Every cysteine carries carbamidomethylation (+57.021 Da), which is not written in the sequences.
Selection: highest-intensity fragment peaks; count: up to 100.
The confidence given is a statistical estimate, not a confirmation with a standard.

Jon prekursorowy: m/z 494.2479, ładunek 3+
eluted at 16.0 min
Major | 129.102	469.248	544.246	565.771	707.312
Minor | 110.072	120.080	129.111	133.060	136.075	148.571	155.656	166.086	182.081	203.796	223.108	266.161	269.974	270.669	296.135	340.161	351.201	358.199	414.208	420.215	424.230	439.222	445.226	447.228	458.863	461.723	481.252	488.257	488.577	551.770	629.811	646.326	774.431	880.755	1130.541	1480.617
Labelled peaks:
y1 +F 166.086
y2 +G 223.108
y3 +K 351.201
y4 +H 488.257
y6 +SA 646.326
y7 +K 774.431
y8++ +Y 469.248
b6 544.246
b7 +Y 707.312
b9++ +KS 461.723
b11 +AH 1130.541
b11++ 565.771
b12++ +K 629.811
prec-NH3+++ 488.577
int(HK) 266.161
int(SAH) 296.135
int(KSAH) 424.230
H immonium 110.072
F immonium 120.080
Y immonium 136.075
Suggested sequence: GGRASDYKSAHKGF
Estimated confidence: firm, 99%
Next best: nothing close
Modified residues: none | Chemical formula: C64H97N21O20 | Share of listed intensity explained: 59% | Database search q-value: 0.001 | Protein match: Myelin basic protein (MBP, P02686) | Position in protein: 262-275 | Protein's organism: Homo sapiens | Order taken from the database: G1-D6

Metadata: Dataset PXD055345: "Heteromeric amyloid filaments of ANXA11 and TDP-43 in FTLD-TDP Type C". The sample material stems from Homo sapiens. Sample conditions: material: prefrontal cortex, sarkosyl-insoluble filament extract; clinical group: FTLD-TDP type C; extract: sarkosyl-insoluble, chymotrypsin digest; fraction: 5. Peptides were generated by digestion with chymotrypsin. Instrument: Q Exactive Plus; fragmentation: HCD.